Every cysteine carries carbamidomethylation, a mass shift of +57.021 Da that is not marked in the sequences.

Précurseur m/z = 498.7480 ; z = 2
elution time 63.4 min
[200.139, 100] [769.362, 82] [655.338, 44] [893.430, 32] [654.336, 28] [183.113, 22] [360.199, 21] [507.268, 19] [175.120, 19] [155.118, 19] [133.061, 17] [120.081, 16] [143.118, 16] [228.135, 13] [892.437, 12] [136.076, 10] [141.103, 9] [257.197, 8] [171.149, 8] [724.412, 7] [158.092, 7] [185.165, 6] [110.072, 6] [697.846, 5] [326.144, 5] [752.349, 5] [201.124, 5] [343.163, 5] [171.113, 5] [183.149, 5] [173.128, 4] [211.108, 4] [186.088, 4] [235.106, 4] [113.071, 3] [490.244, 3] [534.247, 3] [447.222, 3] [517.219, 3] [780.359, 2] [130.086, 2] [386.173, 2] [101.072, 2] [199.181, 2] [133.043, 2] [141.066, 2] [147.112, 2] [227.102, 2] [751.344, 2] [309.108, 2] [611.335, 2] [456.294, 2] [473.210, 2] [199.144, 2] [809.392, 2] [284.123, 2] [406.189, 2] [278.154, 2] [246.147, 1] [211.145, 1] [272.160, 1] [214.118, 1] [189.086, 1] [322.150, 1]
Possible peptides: {"NIDFFGQR": "99%"}
Modifications: none
Error: -1.0 ppm
Precursor neutral mass: 995.481 Da
Fragment matches: y_1 (175.120), y_3 (360.199), y_4 (507.268), y_5 (654.336), y_6 (769.362), b_2 (228.135), b_3 (343.163), y_1-NH3 (158.092), y_6-H2O (751.344), y_6-NH3 (752.349), b_2-NH3 (211.108), b_4-NH3 (473.210), a_2 (200.139), precursor-NH3++ (490.244), internal GQ (186.088), Q immonium (101.072), F immonium (120.081)

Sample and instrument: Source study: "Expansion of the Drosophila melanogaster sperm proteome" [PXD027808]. The sample comes from Drosophila melanogaster. Recorded for this sample: strain: w1118; material: sperm from seminal vesicles; time: 7 days old; medium: cornmeal medium. Cleavage enzyme: trypsin. These spectra were measured on Q Exactive.